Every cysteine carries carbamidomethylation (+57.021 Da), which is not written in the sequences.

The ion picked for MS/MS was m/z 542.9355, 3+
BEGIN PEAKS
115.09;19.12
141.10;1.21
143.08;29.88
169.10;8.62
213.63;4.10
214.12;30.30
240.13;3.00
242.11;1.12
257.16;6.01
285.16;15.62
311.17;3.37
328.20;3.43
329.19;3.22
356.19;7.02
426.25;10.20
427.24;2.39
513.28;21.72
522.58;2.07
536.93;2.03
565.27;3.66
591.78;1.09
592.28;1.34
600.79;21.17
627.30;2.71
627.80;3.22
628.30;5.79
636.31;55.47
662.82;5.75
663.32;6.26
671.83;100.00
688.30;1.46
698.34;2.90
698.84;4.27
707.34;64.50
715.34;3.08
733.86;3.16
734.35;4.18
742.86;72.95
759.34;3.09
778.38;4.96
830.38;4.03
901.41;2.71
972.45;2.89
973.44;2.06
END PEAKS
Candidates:
1) AAAAAAARGSNSDSPPGR (prob. 99%)
Mods: none; Formula: C64H107N25O25; Backbone bonds with an ion: 14 of 17; Precursor neutral mass: 1625.785 Da; Stretches of unproven order: G9-N11, G17-R18
Matched peaks:
a2	115.09
b2	143.08
y4^2	213.63
b3	214.12
a4	257.16
b4	285.16
a5	328.20
y3	329.19
b5	356.19
y4	426.25
y5	513.28
p-18^3	536.93
y11^2	565.27
y12-18^2	591.78
b14-18^2	592.28
y12^2	600.79
y13-18^2	627.30
y13-17^2	627.80
y6	628.30
y13^2	636.31
y14-18^2	662.82
y14-17^2	663.32
y14^2	671.83
b16^2	698.34
y15-17^2	698.84
y15^2	707.34
y7	715.34
y16-18^2	733.86
y16-17^2	734.35
y16^2	742.86
y17^2	778.38
y10	973.44

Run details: Sample conditions: run type: standard. How were the ions fragmented? By HCD. Sample: chemically synthesised peptides.